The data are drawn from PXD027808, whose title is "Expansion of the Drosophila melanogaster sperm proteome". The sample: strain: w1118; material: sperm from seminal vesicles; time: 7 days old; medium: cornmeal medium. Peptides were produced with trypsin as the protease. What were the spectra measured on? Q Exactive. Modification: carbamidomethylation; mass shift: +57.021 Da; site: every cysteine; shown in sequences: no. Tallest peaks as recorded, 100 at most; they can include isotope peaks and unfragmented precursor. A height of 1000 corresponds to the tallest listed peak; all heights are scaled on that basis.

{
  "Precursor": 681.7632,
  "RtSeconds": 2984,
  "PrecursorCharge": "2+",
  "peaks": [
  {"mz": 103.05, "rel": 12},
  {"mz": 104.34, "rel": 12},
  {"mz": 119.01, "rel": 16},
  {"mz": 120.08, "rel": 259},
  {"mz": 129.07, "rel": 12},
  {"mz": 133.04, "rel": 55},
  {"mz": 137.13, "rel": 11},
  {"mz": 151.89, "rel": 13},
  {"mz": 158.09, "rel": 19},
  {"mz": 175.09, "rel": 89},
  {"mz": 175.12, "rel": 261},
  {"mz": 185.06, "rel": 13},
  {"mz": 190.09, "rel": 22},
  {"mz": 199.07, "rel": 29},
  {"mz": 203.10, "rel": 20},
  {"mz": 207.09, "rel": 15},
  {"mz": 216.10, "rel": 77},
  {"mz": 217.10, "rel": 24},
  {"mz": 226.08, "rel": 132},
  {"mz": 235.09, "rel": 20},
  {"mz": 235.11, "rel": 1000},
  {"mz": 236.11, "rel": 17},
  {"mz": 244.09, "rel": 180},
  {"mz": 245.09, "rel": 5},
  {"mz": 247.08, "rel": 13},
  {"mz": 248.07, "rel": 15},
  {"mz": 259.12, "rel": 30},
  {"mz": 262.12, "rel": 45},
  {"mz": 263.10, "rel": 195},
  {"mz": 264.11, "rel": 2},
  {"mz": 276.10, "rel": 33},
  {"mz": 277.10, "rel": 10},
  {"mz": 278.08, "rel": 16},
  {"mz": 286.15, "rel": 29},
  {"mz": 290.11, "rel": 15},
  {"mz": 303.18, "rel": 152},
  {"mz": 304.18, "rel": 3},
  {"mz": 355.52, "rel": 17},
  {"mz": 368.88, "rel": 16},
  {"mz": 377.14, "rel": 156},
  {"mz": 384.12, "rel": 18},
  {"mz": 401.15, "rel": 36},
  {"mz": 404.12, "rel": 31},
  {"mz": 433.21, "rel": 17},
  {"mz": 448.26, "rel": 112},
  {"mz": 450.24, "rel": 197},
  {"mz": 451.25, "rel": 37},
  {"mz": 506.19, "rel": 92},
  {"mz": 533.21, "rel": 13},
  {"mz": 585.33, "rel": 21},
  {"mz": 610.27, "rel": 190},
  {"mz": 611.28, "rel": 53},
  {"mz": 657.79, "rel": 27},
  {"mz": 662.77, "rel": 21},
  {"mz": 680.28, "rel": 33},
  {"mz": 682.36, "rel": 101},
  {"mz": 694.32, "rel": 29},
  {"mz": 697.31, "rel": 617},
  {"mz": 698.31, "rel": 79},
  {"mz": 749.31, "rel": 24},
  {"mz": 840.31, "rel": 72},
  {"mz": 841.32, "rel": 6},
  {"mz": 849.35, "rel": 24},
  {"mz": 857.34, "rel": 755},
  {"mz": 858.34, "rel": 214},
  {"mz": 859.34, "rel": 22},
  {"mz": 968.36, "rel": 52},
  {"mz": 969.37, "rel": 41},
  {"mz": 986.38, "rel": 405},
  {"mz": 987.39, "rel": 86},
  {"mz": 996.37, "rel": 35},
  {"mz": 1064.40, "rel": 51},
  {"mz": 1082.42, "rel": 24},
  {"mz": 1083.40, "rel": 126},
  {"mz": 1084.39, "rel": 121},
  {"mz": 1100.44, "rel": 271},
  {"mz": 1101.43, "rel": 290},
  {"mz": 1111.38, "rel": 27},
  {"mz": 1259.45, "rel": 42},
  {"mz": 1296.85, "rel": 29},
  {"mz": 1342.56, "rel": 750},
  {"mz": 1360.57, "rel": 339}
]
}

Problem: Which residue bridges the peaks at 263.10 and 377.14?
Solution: The peaks are 114.04 apart, matching asparagine (N) with residue mass 114.04.

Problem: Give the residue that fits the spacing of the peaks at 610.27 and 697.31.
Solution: The residue matching the gap of 87.04 is serine (S), residue mass 87.03.

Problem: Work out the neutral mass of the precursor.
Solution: With 1.00728 as the proton mass, (m/z − 1.00728) × 2 = 1361.512 Da.

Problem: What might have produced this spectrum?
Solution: DFNECSCFQR (prob. 99%)

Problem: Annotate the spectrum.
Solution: 120.08 [immonium F] | 133.04 [immonium C(cam)] | 158.09 [y1-NH3] | 175.12 [y1] | 216.10 [int NE-CO] | 226.08 [int NE-H2O] | 235.11 [a2] | 236.11 [a2+i] | 244.09 [int NE] | 245.09 [int NE+i] | 248.07 [int CS] | 262.12 [int FN] | 263.10 [b2] | 264.11 [b2+i] | 286.15 [y2-NH3] | 303.18 [y2] | 304.18 [y2+i] | 377.14 [b3] | 404.12 [int NEC] | 433.21 [y3-NH3] | 450.24 [y3] | 451.25 [y3+i] | 506.19 [b4] | 610.27 [y4] | 611.28 [y4+i] | 697.31 [y5] | 698.31 [y5+i] | 840.31 [y6-NH3] | 841.32 [y6-NH3+i] | 857.34 [y6] | 858.34 [y6+i] | 968.36 [y7-H2O] | 969.37 [y7-H2O+i] | 986.38 [y7] | 987.39 [y7+i] | 1082.42 [y8-H2O] | 1083.40 [y8-NH3] | 1100.44 [y8]